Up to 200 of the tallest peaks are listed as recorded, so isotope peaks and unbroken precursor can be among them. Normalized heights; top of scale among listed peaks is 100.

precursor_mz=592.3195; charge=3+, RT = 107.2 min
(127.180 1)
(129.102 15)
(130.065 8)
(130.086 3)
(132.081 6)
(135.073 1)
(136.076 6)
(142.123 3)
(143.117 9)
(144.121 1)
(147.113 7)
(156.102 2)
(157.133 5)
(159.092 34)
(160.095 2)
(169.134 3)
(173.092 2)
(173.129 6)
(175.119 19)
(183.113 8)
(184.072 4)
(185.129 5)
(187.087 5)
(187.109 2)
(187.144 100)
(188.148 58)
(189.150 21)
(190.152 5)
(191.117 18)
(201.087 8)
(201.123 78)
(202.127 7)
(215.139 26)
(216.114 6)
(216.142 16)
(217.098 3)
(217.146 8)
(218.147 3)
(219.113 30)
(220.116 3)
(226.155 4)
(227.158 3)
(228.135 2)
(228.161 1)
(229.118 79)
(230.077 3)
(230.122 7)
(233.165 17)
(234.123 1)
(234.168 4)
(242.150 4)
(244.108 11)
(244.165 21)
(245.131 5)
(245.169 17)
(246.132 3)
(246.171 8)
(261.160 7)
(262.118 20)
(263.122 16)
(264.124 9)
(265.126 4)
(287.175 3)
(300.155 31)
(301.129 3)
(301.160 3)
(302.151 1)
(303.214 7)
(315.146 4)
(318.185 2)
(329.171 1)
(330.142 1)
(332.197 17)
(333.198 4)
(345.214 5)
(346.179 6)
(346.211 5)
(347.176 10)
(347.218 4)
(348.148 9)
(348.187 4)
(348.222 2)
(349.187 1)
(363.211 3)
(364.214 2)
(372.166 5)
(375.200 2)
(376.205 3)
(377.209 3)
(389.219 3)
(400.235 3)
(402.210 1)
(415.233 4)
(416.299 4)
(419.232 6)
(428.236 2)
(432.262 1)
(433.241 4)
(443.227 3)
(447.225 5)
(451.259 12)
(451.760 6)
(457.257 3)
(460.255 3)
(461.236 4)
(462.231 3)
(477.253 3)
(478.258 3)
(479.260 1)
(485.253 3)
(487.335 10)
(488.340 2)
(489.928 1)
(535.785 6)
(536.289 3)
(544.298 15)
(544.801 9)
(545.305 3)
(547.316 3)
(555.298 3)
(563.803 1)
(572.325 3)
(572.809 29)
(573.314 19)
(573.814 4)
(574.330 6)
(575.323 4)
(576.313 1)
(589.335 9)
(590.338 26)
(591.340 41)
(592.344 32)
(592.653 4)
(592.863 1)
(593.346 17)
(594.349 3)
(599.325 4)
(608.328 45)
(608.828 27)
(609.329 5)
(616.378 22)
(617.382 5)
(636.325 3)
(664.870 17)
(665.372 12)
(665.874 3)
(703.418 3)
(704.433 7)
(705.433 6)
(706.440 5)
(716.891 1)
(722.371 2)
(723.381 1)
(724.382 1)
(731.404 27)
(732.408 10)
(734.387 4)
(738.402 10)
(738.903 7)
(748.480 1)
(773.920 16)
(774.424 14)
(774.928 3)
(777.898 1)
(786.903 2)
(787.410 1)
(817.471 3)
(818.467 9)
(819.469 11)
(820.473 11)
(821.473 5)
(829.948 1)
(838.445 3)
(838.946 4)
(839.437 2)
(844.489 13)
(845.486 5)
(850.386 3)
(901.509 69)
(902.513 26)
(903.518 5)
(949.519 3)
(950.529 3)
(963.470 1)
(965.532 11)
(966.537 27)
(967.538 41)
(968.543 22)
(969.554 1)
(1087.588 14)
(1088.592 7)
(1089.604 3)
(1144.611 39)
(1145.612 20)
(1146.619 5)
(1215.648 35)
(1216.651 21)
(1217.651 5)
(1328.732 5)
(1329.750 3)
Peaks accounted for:
y1 +R	175.119
y2 +K	303.214
y3 +L	416.299
y4 +A	487.335
y5 +E	616.378
y6 +D	731.404
y7 +L	844.489
y8 +G	901.509
y8++	451.259
y9 +W	1087.588
y9++	544.298
y10 +G	1144.611
y10++	572.809
y11 +A	1215.648
y11++	608.328
y12 +I	1328.732
y12++	664.870
y13++ +F	738.402
y14++ +A	773.920
y15++ +E	838.445
b2 +VE	229.118
b3 +A	300.155
b4 +F	447.225
y9-NH3++	535.785
y10-H2O++	563.803
y11-H2O++	599.325
a2	201.123
a4	419.232
int IA-CO	157.133
int EA-CO	173.092
int IA	185.129
int AF-CO	191.117
int EA	201.087
int GW-CO	216.114
int AF	219.113
int FI-CO	233.165
int IAG	242.150
int GW	244.108
int FI	261.160
int GWG	301.129
int AGW	315.146
int AFI	332.197
int AGWG	372.166
int FIAG	389.219
int EAFI	461.236
immonium W	159.092
immonium W M+1	160.095
a2 M+1	202.127
int AF M+1	220.116
b2 M+1	230.122
int FI-CO M+1	234.168
b3 M+1	301.160
int AFI M+1	333.198
y8++ M+1	451.760
y4 M+1	488.340
y9-NH3++ M+1	536.289
y9++ M+1	544.801
y9++ M+2	545.305
y10++ M+1	573.314
y10++ M+2	573.814
y11++ M+1	608.828
y11++ M+2	609.329
y5 M+1	617.382
y12++ M+1	665.372
y12++ M+2	665.874
y6 M+1	732.408
y13++ M+1	738.903
y14++ M+1	774.424
y14++ M+2	774.928
y15++ M+1	838.946
y7 M+1	845.486
y8 M+1	902.513
y8 M+2	903.518
y9 M+1	1088.592
y9 M+2	1089.604
y10 M+1	1145.612
y10 M+2	1146.619
y11 M+1	1216.651
y11 M+2	1217.651
Likeliest peptide: VEAFIAGWGLDEALKR (prob. 0.99)
Modifications: none
Formula: C82H127N21O23
Error: -2.6 ppm
Cleavages seen: 15 of 15
Protein match: phosphoenolpyruvate mutase (NEMVEDRAFT_v1g189422, A7SG07)

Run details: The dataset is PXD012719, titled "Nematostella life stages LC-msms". Organism(s): Nematostella vectensis. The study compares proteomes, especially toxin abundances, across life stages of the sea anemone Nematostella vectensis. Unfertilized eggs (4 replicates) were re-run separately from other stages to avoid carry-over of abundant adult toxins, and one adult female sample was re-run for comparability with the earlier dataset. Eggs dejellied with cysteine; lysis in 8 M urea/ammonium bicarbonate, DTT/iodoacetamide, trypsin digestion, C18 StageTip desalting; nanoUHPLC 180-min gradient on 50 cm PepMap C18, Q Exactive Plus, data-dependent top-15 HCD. The protease here was trypsin. Fragmentation was carried out by HCD.